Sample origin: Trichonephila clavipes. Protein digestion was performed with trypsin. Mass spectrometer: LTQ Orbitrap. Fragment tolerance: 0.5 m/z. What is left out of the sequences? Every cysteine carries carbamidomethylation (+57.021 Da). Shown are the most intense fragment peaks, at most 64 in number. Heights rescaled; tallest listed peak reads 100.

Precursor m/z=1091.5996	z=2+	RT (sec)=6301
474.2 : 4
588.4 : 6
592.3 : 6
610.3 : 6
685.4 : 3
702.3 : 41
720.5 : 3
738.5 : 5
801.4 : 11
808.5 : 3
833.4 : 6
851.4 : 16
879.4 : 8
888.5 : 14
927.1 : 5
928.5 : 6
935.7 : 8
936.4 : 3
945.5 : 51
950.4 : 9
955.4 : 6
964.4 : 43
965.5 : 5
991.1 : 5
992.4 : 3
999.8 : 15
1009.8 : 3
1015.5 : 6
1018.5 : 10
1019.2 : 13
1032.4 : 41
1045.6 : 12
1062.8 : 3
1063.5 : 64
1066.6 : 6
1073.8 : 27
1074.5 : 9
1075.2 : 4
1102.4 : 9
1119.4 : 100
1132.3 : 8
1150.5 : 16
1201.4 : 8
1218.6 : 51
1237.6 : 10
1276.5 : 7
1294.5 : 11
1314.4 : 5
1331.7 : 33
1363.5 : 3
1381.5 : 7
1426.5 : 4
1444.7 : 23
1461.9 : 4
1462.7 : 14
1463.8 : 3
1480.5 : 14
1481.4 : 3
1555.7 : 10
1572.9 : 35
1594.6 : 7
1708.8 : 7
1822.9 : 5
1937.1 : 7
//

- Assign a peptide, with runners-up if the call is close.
    AIAGPTVQILVSSGSVNNNNVK [99%]

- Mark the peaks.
  474.2 (y4), 588.4 (y5), 592.3 (b7-H2O), 610.3 (b7), 702.3 (y6), 720.5 (b8-H2O), 738.5 (b8), 801.4 (y7), 833.4 (b9-H2O), 851.4 (b9), 888.5 (y8), 928.5 (y9-NH3), 935.7 (y18²⁺), 936.4 (a10), 945.5 (y9), 964.4 (b10), 965.5 (b10+i), 999.8 (y20²⁺), 1015.5 (y10-NH3), 1032.4 (y10), 1045.6 (b11-H2O), 1063.5 (b11), 1102.4 (y11-NH3), 1119.4 (y11), 1150.5 (b12), 1201.4 (y12-NH3), 1218.6 (y12), 1237.6 (b13), 1276.5 (b14-H2O), 1294.5 (b14), 1331.7 (y13), 1363.5 (b15-H2O), 1381.5 (b15), 1426.5 (y14-H2O), 1444.7 (y14), 1462.7 (b16-H2O), 1480.5 (b16), 1481.4 (b16+i), 1555.7 (y15-NH3), 1572.9 (y15), 1594.6 (b17), 1708.8 (b18), 1822.9 (b19), 1937.1 (b20)